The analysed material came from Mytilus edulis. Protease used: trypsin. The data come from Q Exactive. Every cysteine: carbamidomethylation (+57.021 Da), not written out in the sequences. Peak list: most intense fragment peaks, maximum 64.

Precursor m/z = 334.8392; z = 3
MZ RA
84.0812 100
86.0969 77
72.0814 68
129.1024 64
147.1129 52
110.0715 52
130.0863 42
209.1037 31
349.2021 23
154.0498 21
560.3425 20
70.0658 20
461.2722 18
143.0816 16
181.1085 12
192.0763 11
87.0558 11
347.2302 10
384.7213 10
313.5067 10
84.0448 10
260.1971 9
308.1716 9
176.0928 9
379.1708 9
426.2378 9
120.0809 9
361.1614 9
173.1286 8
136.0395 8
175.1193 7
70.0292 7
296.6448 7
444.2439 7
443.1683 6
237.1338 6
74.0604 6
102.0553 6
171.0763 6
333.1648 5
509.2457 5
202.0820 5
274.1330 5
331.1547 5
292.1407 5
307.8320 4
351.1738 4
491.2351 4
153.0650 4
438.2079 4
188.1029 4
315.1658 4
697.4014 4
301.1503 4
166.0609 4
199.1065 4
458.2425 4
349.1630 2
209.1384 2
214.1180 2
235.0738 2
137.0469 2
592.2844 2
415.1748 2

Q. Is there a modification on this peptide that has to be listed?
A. Yes. Reportable: oxidation on M2.

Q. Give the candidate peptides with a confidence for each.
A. SM(ox)AHVNSLK (prob. 85%); alternatively SMSHVNSLK (prob. 10%)

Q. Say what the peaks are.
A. 72.0814 is immonium V, 74.0604 is y1^2, 84.0812 is immonium K-NH3, 86.0969 is immonium L/I, 87.0558 is immonium N, 110.0715 is immonium H, 129.1024 is y1-H2O, 130.0863 is y1-NH3, 147.1129 is y1, 171.0763 is b2-CH4SO, 181.1085 is AH-CO internal, 202.0820 is NS internal, 209.1037 is AH internal, 209.1384 is HV-CO internal, 214.1180 is VN internal, 235.0738 is b2, 237.1338 is HV internal, 260.1971 is y2, 301.1503 is VNS internal, 308.1716 is AHV internal, 313.5067 is precursor-CH4SO^3, 315.1658 is NSL internal, 347.2302 is y3, 349.2021 is y6^2, 379.1708 is b4-CH4SO, 384.7213 is y7^2, 415.1748 is a4, 426.2378 is y8-CH4SO^2, 438.2079 is HVNS internal, 443.1683 is b4, 444.2439 is y4-NH3, 458.2425 is y8^2, 461.2722 is y4, 560.3425 is y5, 592.2844 is b6-CH4SO, 697.4014 is y6

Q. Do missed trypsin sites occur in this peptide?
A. Zero missed sites.